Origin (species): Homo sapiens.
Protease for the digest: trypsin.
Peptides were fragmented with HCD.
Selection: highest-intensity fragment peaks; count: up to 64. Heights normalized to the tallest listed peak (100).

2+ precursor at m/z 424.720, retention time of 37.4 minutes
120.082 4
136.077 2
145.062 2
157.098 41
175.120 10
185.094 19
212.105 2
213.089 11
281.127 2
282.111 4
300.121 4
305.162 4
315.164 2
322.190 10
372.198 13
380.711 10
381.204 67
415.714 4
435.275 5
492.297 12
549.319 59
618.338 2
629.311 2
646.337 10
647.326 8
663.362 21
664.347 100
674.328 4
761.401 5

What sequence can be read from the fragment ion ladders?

Given a precursor m/z of 424.720 and a charge of 2+, the neutral mass equals 847.425 Da.

y ions: C-terminus first, starting mass water plus a proton (19.018):
y1 175.120: +156.102 = R
y2 322.190: +147.070 = F
y3 435.275: +113.085 = L/I
y4 492.297: +57.022 = G
y5 549.319: +57.022 = G
y6 664.347: +115.028 = perhaps D
y7 761.401: +97.054 = P
MH+ - last y ion: 87.03 = S

From a start of one proton (1.007), the b ions read from the N-terminal end:
b2 185.094: +184.087 = a gap that fits P + S (order open)
b3 300.121: +115.027 = perhaps D

Combined: SP[115.027]GGLFR. These steps give only the mass of each gap. Mass does not tell L from I, so L stands for either.

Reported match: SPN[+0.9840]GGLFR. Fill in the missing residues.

N[+0.9840] weighs 115.027, for the gap of 115.027.
Total: 847.419 Da calculated, 847.425 Da from the precursor.

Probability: 0.99
Peaks accounted for:
120.082  Imm-F
157.098  a(2)
175.120  y(1)
185.094  b(2)
213.089  internal PN[+0.9840]
282.111  b(3)-H2O
300.121  b(3)
305.162  y(2)-NH3
322.190  y(2)
381.204  y(7) 2+
415.714  precursor-H2O 2+
435.275  y(3)
492.297  y(4)
549.319  y(5)
647.326  y(6)-NH3
664.347  y(6)
761.401  y(7)